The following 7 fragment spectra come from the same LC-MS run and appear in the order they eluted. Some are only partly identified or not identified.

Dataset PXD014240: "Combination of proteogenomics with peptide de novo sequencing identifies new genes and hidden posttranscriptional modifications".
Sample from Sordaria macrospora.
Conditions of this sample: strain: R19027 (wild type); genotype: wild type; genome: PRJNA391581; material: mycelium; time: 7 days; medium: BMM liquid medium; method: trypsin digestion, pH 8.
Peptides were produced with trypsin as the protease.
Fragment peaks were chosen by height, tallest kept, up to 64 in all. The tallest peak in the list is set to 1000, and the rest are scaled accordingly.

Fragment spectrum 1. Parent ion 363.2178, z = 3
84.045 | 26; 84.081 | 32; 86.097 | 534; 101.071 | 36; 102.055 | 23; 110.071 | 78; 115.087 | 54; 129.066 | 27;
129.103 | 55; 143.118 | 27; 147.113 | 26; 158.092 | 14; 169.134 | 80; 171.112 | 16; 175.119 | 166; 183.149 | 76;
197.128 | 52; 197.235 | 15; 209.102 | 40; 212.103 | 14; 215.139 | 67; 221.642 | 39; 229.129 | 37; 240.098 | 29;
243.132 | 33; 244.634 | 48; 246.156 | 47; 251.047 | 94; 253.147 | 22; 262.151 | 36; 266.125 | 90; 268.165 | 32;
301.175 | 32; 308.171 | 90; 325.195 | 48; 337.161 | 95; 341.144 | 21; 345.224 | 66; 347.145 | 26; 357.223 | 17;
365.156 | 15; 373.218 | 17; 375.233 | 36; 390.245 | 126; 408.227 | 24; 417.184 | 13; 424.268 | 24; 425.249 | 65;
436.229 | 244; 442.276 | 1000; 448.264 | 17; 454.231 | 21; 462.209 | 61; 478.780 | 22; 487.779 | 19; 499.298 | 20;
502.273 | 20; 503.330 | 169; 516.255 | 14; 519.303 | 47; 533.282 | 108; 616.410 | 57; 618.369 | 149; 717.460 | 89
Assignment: VAHQPIPVAR [99%]
Molecular formula: C49H82N16O12
Intensity explained: 64%
Taxon: Sordaria macrospora
Cleavage: one end was not made by the enzyme
Matched peaks:
  84.045 imm Q-NH3
  86.097 imm L/I
  101.071 imm Q
  110.071 imm H
  143.118 a2
  158.092 y1-NH3
  169.134 PV-CO internal
  171.112 b2
  175.119 y1
  197.128 PV internal
  209.102 AH internal
  221.642 y4^2
  229.129 y2-NH3
  246.156 y2
  266.125 HQ internal
  268.165 PVA internal
  308.171 b3
  337.161 AHQ internal
  345.224 y3
  424.268 y4-H2O
  425.249 y4-NH3
  436.229 b4
  442.276 y4
  448.264 b9-H2O^2
  516.255 b5-NH3
  533.282 b5

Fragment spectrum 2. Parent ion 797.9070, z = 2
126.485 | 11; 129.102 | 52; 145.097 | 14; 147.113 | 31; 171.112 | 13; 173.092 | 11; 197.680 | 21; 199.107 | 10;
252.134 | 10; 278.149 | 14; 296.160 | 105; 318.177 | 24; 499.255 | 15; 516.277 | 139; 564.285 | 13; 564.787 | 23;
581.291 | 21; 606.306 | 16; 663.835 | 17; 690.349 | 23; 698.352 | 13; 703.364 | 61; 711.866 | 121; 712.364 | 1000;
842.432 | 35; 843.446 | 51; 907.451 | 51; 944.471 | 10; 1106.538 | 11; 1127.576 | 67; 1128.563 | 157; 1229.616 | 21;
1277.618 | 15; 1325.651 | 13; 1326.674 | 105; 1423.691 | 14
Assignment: TAPPTPSTPTQPTGNK [90%]
Molecular formula: C68H111N19O25
Intensity explained: 33%
Taxon: Sordaria macrospora
Cleavage: one end was not made by the enzyme
Matched peaks:
  129.102 y1-H2O
  145.097 a2
  147.113 y1
  173.092 b2
  252.134 b3-H2O
  278.149 PPT-H2O internal
  296.160 PPT internal
  318.177 y3
  499.255 y5-NH3
  516.277 y5
  564.285 y11^2
  581.291 PPTPST internal
  606.306 y12-NH3^2
  703.364 y14-NH3^2
  711.866 y14^2
  842.432 y8
  1127.576 y11
  1277.618 b13
  1325.651 y13

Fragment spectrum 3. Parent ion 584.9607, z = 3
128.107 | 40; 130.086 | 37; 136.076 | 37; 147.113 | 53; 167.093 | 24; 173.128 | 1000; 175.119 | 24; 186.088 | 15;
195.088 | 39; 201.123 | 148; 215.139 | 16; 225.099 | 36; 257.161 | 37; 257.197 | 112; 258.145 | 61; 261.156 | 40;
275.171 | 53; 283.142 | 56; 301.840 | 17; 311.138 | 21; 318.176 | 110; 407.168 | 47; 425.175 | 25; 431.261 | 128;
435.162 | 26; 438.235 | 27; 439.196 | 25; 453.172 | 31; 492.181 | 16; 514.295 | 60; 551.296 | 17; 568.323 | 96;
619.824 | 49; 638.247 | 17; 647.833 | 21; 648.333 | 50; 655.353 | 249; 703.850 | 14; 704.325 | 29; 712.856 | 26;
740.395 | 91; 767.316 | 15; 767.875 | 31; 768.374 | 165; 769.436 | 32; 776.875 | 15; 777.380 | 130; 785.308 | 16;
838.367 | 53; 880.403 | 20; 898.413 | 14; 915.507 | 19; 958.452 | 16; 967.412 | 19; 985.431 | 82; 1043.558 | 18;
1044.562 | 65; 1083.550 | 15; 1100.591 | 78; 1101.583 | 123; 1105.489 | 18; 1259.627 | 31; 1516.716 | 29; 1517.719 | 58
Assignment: SIEEGHGGAFISHLGNK [99%]
Molecular formula: C76H117N23O25
Intensity explained: 63%
Taxon: Sordaria macrospora
Cleavage: one end was not made by the enzyme
Matched peaks:
  130.086 y1-NH3
  147.113 y1
  167.093 GH-CO internal
  173.128 a2
  186.088 GGA internal
  195.088 GH internal
  201.123 b2
  225.099 SH internal
  261.156 y2
  318.176 y3
  431.261 y4
  453.172 EEGH internal
  551.296 y5-NH3
  568.323 y5
  647.833 y13^2
  655.353 y6
  703.850 y14-NH3^2
  767.875 y15-H2O^2
  768.374 y15-NH3^2
  776.875 y15^2
  838.367 b9
  915.507 y8
  967.412 b10-H2O
  985.431 b10
  1043.558 y10
  1083.550 y11-NH3
  1100.591 y11

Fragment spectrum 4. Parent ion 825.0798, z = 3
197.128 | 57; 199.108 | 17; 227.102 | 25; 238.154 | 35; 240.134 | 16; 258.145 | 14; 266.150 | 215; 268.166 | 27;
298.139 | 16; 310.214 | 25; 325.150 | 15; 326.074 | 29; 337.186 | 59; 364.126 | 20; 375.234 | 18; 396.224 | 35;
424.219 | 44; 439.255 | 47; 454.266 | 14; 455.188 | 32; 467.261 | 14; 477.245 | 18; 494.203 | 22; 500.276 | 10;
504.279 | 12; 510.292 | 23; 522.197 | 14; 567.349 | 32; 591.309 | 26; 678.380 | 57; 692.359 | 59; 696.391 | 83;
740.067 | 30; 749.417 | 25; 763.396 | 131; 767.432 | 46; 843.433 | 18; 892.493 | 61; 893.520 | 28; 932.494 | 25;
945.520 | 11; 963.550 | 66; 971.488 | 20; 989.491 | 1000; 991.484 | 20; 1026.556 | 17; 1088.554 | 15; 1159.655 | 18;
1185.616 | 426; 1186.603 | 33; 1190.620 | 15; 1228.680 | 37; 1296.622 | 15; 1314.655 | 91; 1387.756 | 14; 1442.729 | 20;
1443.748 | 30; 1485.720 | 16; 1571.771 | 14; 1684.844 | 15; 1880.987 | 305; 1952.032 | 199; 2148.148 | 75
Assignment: SAS(+79.97)PVAPVLEKEPVPEATSEVTR [65%] or S(+79.97)ASPVAPVLEKEPVPEATSEVTR [30%]
Positional isomers that this scan does not fully resolve.
Taxon: Sordaria macrospora
Matched peaks (best match):
  197.128 PV internal
  199.108 EP-CO internal
  227.102 EP internal
  240.134 EK-H2O internal
  258.145 EK internal
  268.166 PVA internal
  298.139 PEA internal
  310.214 PVL internal
  325.150 b4-H3PO4
  326.074 b3
  364.126 S(+79.97)PV internal
  375.234 y3
  424.219 b5-H3PO4
  439.255 PVLE internal
  454.266 KEPV internal
  494.203 a5
  504.279 y4
  522.197 b5
  567.349 PVLEK internal
  591.309 y5
  692.359 y6
  696.391 PVLEKE internal
  763.396 y7
  932.494 y17-NH3^2
  971.488 y9-H2O
  989.491 y9
  1088.554 y10
  1185.616 y11
  1190.620 b12-H3PO4
  1296.622 y12-H2O
  1314.655 y12
  1442.729 y13
  1571.771 y14
  1684.844 y15
  1880.987 y17
  1952.032 y18
  2148.148 y20

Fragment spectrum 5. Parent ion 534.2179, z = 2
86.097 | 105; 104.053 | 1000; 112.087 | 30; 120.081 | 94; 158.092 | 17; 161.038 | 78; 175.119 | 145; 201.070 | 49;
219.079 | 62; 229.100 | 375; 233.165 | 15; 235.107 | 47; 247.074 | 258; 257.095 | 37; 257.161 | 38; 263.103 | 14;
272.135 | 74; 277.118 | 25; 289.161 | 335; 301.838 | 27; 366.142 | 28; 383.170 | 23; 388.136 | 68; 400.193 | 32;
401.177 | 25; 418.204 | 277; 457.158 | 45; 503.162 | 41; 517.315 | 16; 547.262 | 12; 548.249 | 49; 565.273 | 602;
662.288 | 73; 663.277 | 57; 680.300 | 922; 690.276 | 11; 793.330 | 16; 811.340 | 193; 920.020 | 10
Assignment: C(+39.99)IMDFENR [75%]
Matched peaks:
  86.097 imm L/I
  104.053 imm M
  112.087 imm R-NH3
  120.081 imm F
  158.092 y1-NH3
  175.119 y1
  219.079 MD-CO internal
  229.100 a2
  235.107 DF-CO internal
  247.074 MD internal
  257.095 b2
  263.103 DF internal
  272.135 y2-NH3
  277.118 FE internal
  289.161 y2
  388.136 b3
  400.193 y3-H2O
  401.177 y3-NH3
  418.204 y3
  503.162 b4
  547.262 y4-H2O
  548.249 y4-NH3
  565.273 y4
  662.288 y5-H2O
  663.277 y5-NH3
  680.300 y5
  793.330 y6-H2O
  811.340 y6

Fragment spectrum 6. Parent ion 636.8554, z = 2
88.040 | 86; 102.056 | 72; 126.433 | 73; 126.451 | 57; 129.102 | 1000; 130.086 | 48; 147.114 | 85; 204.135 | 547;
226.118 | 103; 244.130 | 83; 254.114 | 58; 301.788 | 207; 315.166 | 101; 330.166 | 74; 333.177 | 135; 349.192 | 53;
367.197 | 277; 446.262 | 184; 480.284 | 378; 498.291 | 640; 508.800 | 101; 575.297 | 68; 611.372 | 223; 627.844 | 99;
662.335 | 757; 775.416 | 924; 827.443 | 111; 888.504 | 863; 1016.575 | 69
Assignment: (+27.99)-LDKLISELEGK [85%]
Molecular formula: C56H97N13O20
Intensity explained: 92%
Taxon: Sordaria macrospora
Matched peaks:
  88.040 imm D
  102.056 imm E
  129.102 y1-H2O
  130.086 y1-NH3
  147.114 y1
  204.135 y2
  244.130 DK internal
  315.166 y3-H2O
  330.166 ISE internal
  333.177 y3
  367.197 b3-H2O
  446.262 y4
  480.284 b4-H2O
  498.291 b4
  508.800 y9^2
  575.297 y5
  611.372 b5
  627.844 precursor-H2O^2
  662.335 y6
  775.416 y7
  827.443 b7
  888.504 y8

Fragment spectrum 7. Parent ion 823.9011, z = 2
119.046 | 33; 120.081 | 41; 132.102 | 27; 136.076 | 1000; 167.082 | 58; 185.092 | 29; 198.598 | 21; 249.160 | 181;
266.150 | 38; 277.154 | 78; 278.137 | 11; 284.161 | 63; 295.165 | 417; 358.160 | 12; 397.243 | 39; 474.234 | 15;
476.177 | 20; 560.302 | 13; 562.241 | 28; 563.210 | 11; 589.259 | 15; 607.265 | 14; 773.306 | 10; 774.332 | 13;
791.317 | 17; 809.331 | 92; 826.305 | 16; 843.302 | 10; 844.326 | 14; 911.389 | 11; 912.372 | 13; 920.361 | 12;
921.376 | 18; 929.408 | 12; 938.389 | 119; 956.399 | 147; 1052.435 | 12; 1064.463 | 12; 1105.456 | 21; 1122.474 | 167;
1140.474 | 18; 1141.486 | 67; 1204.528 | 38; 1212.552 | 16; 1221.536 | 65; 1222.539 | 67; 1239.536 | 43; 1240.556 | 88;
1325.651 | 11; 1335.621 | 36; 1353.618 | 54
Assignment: LGGTYDSDFPSVLYL [99%]
Molecular formula: C77H111N15O25
Intensity explained: 75%
Taxon: Sordaria macrospora
Cleavage: one end was not made by the enzyme
Matched peaks:
  120.081 imm F
  132.102 y1
  136.076 imm Y
  167.082 PS-H2O internal
  185.092 PS internal
  266.150 PSV-H2O internal
  277.154 y2-H2O
  284.161 PSV internal
  295.165 y2
  397.243 PSVL internal
  474.234 b5-H2O
  589.259 b6-H2O
  607.265 b6
  791.317 b8-H2O
  809.331 b8
  938.389 b9-H2O
  956.399 b9
  1122.474 b11-H2O
  1140.474 b11
  1221.536 b12-H2O
  1222.539 b12-H2O isotope